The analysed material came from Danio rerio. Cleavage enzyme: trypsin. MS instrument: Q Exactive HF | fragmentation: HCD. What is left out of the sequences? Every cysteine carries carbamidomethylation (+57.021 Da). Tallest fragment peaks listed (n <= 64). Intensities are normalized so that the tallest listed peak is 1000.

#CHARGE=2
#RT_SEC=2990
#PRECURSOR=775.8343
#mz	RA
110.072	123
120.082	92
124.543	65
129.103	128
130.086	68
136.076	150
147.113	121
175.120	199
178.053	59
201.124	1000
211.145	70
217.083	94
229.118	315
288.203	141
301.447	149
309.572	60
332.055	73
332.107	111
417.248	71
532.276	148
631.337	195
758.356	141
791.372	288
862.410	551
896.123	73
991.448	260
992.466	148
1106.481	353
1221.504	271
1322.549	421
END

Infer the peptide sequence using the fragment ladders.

For the precursor at m/z 775.8343 in charge state 2+, the neutral mass is 1549.654 Da.

y ions: C-terminus first, starting mass water plus a proton (19.018):
y1 175.120: +156.102 = R
y2 288.203: +113.083 = L/I
y3 417.248: +129.045 = E
y4 532.276: +115.028 = D
y5 631.337: +99.061 = V
y6 791.372: +160.035 = C(+57.02)
y7 862.410: +71.038 = A
y8 991.448: +129.038 = E
y9 1106.481: +115.033 = D
y10 1221.504: +115.023 = D
y11 1322.549: +101.045 = T
From the final y ion to the whole peptide (MH+): 228.11 = possibly D + L/I, or E + V, or M + P

Together the steps give [228.11 Da]TDDEACVDELR, with each open stretch written as its mass. L stands for leucine or isoleucine, which have the same mass.

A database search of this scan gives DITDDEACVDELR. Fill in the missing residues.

DI accounts for the 228.11 gap (calc. 228.111).
Total: 1549.657 Da calculated, 1549.654 Da from the precursor.

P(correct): 0.99
Fragment matches: y1 175.12, a2 201.12, internal TD 217.08, b2 229.12, y2 288.20, internal TDD 332.11, y3 417.25, y4 532.28, y5 631.34, y6 791.37, y7 862.41, y8 991.45, y9 1106.48, y10 1221.50, y11 1322.55